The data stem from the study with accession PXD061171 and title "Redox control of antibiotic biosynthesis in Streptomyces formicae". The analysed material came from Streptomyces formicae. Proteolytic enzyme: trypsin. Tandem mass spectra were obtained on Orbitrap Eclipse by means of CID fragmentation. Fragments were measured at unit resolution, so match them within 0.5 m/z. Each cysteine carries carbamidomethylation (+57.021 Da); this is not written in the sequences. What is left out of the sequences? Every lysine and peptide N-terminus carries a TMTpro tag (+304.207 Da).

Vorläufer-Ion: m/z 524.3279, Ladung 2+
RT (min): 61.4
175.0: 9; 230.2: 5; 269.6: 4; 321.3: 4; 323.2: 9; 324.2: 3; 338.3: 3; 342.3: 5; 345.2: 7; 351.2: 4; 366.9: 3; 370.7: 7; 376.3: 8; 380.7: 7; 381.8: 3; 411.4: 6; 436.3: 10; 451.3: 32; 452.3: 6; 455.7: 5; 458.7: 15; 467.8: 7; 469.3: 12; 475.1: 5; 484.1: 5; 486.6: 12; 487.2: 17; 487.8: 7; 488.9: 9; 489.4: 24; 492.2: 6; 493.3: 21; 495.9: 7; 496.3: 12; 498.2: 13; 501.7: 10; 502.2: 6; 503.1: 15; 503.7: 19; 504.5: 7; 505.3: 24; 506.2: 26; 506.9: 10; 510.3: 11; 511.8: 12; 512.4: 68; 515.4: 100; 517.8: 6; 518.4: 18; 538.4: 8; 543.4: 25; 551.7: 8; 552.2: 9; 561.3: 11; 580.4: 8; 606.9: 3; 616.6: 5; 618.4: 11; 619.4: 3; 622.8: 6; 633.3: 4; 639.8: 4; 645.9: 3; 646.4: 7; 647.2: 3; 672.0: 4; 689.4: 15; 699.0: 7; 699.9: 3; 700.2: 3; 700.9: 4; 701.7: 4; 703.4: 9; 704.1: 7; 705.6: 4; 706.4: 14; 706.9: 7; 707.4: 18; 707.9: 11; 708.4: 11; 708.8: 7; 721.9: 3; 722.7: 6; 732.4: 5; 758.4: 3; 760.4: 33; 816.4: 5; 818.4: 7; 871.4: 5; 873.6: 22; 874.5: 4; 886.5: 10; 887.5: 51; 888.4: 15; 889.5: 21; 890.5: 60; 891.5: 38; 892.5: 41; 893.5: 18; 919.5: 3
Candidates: {"AELAALR": "95%"}
PTMs: only the fixed ones
Molecular formula: C40[13C]7H83N11[15N]2O13
Precursor error: +0.3 ppm
Bonds covered: 6 of 6
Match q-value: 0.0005
Residues whose order the peaks leave open: none
Assignments:
175.0,y1
543.4,y5
376.3,b1
505.3,b2
618.4,b3
689.4,b4
760.4,b5
873.6,b6
342.3,y3-NH3
487.2,b2-H2O
515.4,prec-H2O²⁺
619.4,b3 13C
874.5,b6 13C